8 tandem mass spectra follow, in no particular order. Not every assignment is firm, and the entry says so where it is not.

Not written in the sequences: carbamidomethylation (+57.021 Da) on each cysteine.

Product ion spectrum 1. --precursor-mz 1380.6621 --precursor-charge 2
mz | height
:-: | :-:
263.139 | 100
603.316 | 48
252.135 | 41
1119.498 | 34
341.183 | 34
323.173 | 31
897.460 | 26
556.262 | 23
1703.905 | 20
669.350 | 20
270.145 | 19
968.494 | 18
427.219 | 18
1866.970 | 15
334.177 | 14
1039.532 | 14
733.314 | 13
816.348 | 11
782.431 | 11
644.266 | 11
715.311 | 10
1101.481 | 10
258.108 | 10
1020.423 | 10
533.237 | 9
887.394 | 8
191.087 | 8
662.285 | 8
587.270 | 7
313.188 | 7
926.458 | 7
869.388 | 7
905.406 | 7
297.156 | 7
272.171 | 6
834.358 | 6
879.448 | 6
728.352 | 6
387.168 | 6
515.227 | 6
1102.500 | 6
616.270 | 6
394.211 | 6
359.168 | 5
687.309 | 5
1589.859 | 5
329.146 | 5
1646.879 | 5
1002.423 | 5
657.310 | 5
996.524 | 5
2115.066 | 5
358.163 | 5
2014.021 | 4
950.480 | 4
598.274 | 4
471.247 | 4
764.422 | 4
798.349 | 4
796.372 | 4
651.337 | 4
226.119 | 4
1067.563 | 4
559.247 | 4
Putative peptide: DDGTWATFYGGPGELSATIEAYVALR
Match probability: 60%
Competing matches: anything else, 40%
Labelled peaks: 1589.859 (y15), 1646.879 (y16), 1703.905 (y17), 1866.970 (y18), 2014.021 (y19), 2115.066 (y20)

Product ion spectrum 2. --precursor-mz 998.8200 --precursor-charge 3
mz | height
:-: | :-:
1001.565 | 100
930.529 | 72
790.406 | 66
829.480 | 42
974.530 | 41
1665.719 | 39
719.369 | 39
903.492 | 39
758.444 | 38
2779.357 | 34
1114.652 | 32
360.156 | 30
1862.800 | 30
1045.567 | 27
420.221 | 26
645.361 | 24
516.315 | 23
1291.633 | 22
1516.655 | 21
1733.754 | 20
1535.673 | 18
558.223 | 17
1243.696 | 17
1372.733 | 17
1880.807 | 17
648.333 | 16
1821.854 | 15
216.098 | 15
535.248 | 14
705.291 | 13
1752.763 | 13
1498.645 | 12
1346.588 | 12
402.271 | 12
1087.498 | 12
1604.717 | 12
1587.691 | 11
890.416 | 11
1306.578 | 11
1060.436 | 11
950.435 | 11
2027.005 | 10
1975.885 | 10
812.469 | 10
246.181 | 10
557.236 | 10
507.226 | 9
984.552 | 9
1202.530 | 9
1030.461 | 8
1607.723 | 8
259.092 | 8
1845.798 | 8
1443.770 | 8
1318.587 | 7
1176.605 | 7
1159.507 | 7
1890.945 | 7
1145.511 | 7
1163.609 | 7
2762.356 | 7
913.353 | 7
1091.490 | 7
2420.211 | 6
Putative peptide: QSPFDFVFHGGSGSTAEEIATALENGVVK
Match probability: 99%
Labelled peaks: 216.098 (b2), 246.181 (y2), 259.092 (int. EE), 360.156 (int. PFD), 402.271 (y4), 507.226 (int. PFDF), 516.315 (y5), 557.236 (b5-18), 558.223 (b5-17), 645.361 (y6), 705.291 (b6-17), 758.444 (y7), 829.480 (y8), 930.529 (y9), 950.435 (b8-18), 1001.565 (y10), 1087.498 (b9-18), 1114.652 (y11), 1145.511 (b10-17), 1202.530 (b11-17), 1243.696 (y12), 1306.578 (b12), 1346.588 (b13-17), 1372.733 (y13), 1443.770 (y14), 1604.717 (b16-18), 1733.754 (b17-18), 1862.800 (b18-18), 1880.807 (b18), 1975.885 (b19-18), 2027.005 (y21), 2420.211 (y24), 2762.356 (y27-17), 2779.357 (y27)

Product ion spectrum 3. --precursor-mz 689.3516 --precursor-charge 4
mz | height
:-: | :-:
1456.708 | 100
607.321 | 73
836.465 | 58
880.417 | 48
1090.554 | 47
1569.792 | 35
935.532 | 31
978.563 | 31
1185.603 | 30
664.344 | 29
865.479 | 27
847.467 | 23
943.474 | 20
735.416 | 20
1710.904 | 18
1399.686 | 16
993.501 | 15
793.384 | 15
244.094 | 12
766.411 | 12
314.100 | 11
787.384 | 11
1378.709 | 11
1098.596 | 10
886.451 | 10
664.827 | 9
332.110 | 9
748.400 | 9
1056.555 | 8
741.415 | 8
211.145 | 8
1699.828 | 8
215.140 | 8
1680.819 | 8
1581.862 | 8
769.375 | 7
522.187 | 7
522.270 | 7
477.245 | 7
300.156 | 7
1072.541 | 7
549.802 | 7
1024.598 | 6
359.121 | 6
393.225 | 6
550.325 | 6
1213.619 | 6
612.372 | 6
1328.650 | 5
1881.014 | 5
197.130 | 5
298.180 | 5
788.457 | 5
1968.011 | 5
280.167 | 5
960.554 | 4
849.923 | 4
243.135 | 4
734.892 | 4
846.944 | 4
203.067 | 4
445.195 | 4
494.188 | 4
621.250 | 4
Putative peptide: DSEIDKVVGLEIGADDYVTKPFSTR
Match probability: 99%
Labelled peaks: 203.067 (b2), 215.140 (int. EI-28), 243.135 (int. EI), 244.094 (int. GAD), 300.156 (int. GLE), 314.100 (b3-18), 332.110 (b3), 359.121 (int. GADD), 445.195 (b4), 549.802 (y9^2), 607.321 (y5), 664.827 (y11^2), 735.416 (y6), 769.375 (b7-18), 787.384 (b7), 836.465 (y7), 849.923 (y15^2), 886.451 (b8), 935.532 (y8), 943.474 (b9), 1056.555 (b10), 1098.596 (y9), 1185.603 (b11), 1213.619 (y10), 1328.650 (y11), 1399.686 (y12), 1456.708 (y13), 1569.792 (y14), 1680.819 (y15-18), 1968.011 (y18)

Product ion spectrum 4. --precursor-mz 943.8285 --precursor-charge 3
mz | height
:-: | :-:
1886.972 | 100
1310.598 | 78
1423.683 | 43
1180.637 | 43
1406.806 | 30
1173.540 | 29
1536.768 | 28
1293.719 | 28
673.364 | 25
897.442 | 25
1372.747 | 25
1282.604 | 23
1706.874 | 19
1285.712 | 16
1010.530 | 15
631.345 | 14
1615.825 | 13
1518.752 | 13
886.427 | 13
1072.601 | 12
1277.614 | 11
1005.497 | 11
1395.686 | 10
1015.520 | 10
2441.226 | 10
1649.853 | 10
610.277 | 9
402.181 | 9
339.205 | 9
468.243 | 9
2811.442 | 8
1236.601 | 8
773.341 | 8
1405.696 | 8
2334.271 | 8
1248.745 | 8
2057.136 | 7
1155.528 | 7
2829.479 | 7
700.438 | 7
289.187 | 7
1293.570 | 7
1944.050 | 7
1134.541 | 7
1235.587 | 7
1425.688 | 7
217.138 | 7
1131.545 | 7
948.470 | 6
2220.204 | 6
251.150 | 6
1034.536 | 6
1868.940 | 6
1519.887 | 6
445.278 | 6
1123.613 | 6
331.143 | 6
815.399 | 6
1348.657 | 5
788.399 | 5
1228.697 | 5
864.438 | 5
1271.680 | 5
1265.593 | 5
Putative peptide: MLNHNYIGTEHILLGLIHEGEGVAAK
Match probability: 99%
Labelled peaks: 217.138 (a2), 251.150 (int. HI), 289.187 (y3), 445.278 (y5), 610.277 (b5), 631.345 (y7), 773.341 (b6), 886.427 (b7), 897.442 (y9), 1010.530 (y10), 1123.613 (y11), 1155.528 (b10-18), 1173.540 (b10), 1180.637 (y12), 1282.604 (a11), 1293.570 (b11-17), 1293.719 (y13), 1310.598 (b11), 1395.686 (a12), 1406.806 (y14), 1423.683 (b12), 1518.752 (b13-18), 1519.887 (y15), 1536.768 (b13), 1649.853 (b14), 1706.874 (b15), 1944.050 (y19), 2057.136 (y20), 2220.204 (y21), 2334.271 (y22), 2829.479 (precursor)

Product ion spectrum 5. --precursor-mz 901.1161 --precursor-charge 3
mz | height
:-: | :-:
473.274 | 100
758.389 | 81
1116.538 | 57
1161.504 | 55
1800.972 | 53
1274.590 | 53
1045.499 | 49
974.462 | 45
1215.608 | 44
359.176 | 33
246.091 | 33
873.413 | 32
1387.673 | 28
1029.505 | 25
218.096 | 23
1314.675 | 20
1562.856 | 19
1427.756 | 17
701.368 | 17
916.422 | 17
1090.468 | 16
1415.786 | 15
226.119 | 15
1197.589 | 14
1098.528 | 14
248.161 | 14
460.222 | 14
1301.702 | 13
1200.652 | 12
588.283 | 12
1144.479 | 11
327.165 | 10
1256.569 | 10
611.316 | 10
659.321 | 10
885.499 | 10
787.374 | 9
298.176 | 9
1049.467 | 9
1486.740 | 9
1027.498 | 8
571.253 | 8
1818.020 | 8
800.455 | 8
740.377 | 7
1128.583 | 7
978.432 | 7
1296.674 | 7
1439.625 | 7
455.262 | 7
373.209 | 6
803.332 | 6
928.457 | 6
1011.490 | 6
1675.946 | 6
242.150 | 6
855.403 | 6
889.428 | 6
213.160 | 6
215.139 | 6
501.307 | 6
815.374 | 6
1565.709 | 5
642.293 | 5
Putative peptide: NMITGAAQMDGAILVVAATDGPMPQTK
Match probability: 99%
Labelled peaks: 213.160 (int. LV), 215.139 (int. IT), 218.096 (a2), 226.119 (int. PQ), 242.150 (int. GAI), 246.091 (b2), 248.161 (y2), 327.165 (int. PQT), 359.176 (b3), 455.262 (y4-18), 460.222 (b4), 473.274 (y4), 571.253 (b6-17), 588.283 (b6), 642.293 (b7-17), 659.321 (b7), 701.368 (y6), 740.377 (y7-18), 758.389 (y7), 787.374 (b8), 855.403 (y8-18), 873.413 (y8), 974.462 (y9), 1027.498 (y10-18), 1045.499 (y10), 1090.468 (b11), 1098.528 (y11-18), 1116.538 (y11), 1144.479 (b12-17), 1161.504 (b12), 1197.589 (y12-18), 1215.608 (y12), 1256.569 (b13-18), 1274.590 (b13), 1296.674 (y13-18), 1314.675 (y13), 1387.673 (b14), 1427.756 (y14), 1486.740 (b15)

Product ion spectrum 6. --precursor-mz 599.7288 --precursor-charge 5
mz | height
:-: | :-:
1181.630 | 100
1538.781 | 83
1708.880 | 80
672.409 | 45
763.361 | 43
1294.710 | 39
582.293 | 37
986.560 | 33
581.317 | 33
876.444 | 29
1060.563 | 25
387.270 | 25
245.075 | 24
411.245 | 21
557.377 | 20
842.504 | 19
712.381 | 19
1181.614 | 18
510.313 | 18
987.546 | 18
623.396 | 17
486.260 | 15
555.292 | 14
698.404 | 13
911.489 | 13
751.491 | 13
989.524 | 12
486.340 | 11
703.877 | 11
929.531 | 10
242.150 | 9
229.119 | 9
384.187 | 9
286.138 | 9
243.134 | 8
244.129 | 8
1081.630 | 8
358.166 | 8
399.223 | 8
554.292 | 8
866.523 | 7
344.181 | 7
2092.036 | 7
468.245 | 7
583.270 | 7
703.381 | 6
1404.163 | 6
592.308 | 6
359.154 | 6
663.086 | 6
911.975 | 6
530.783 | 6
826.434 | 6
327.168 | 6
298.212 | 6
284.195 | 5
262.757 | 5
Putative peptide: YKDLQDIIAILGIDELGEEDKLVVHR
Match probability: 99%
Labelled peaks: 229.119 (int. DL), 242.150 (int. LQ), 243.134 (int. EL), 244.129 (int. KD), 245.075 (int. DE), 284.195 (int. ILG), 286.138 (int. GID), 298.212 (int. IIA), 399.223 (int. LGID), 411.245 (y3), 486.260 (b8-18^2), 510.313 (y4), 530.783 (b9^2), 554.292 (y9-17^2), 623.396 (y5), 703.381 (y12-18^2), 703.877 (y12-18^2 isotope), 712.381 (y12^2), 751.491 (y6), 763.361 (b6), 826.434 (y14^2), 866.523 (y7), 876.444 (b7), 911.489 (y16^2), 989.524 (b8), 1060.563 (b9), 1181.630 (y10), 1294.710 (y11), 1538.781 (y13), 1708.880 (y15)

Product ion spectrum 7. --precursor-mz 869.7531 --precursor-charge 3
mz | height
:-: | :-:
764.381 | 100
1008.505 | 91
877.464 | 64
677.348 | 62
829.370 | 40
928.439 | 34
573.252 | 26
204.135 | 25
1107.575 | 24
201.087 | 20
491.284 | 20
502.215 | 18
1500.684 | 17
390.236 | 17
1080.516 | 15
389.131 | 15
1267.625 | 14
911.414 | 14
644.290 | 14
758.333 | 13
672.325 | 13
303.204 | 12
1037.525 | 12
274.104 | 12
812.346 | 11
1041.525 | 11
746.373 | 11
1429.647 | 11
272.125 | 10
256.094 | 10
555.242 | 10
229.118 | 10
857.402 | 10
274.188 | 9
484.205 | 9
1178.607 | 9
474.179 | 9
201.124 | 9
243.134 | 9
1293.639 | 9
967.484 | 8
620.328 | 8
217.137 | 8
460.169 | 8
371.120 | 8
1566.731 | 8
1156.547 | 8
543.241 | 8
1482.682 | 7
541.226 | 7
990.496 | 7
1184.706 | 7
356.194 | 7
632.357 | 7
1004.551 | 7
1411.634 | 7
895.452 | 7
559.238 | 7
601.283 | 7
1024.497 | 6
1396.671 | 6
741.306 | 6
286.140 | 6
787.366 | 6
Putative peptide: AEASDVANAVIDGTDAVMLSGETSVGK
Match probability: 99%
Labelled peaks: 201.087 (b2), 201.124 (int. LS), 204.135 (y2), 229.118 (int. ID), 256.094 (int. ASD-18), 272.125 (b3), 274.104 (int. ASD), 286.140 (int. DVA), 303.204 (y3), 356.194 (int. VANA), 389.131 (int. DGTD), 390.236 (y4), 474.179 (b5), 491.284 (y5), 555.242 (b6-18), 573.252 (b6), 620.328 (y6), 644.290 (b7), 677.348 (y7), 741.306 (b8-17), 746.373 (y8-18), 758.333 (b8), 764.381 (y8), 812.346 (b9-17), 829.370 (b9), 877.464 (y9), 911.414 (b10-17), 928.439 (b10), 990.496 (y10-18), 1008.505 (y10), 1024.497 (b11-17), 1041.525 (b11), 1107.575 (y11), 1156.547 (b12), 1178.607 (y12), 1293.639 (y13), 1411.634 (b15-18), 1429.647 (b15), 1482.682 (b16-18), 1500.684 (b16), 1566.731 (y16)

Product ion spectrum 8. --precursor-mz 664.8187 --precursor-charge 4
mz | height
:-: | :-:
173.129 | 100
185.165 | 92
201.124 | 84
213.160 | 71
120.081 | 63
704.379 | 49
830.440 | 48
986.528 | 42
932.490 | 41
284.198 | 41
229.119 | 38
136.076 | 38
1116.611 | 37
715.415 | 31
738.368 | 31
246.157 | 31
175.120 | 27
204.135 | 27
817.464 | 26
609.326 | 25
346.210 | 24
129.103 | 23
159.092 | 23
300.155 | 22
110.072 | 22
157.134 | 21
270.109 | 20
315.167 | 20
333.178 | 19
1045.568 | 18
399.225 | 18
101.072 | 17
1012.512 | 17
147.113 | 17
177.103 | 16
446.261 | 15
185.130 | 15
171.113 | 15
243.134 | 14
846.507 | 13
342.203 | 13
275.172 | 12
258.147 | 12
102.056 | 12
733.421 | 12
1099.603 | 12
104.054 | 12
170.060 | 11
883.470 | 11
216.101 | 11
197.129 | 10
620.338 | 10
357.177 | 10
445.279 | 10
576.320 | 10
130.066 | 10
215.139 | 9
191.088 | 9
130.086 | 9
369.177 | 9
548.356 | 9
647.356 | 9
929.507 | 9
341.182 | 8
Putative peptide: SLGFDENAFGHISTGGGASLEYLEGK
Match probability: 90%
Labelled peaks: 102.056 (immonium E), 110.072 (immonium H), 120.081 (immonium F), 129.103 (y1-18), 130.086 (y1-17), 136.076 (immonium Y), 147.113 (y1), 173.129 (a2), 201.124 (b2), 204.135 (y2), 258.147 (b3), 300.155 (int. LEG), 315.167 (y3-18), 333.178 (y3), 446.261 (y4), 609.326 (y5), 738.368 (y6)

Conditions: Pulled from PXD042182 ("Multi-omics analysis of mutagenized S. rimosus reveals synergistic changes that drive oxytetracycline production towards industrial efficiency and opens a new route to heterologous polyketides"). Species of origin: Streptomyces rimosus subsp. rimosus. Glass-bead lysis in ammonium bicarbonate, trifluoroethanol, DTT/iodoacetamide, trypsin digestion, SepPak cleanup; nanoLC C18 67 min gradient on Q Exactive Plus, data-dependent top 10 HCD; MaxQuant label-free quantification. Enzyme used for proteolysis: trypsin. The peak lists were processed by MaxQuant, which moves fragments of known charge to their 1+ m/z.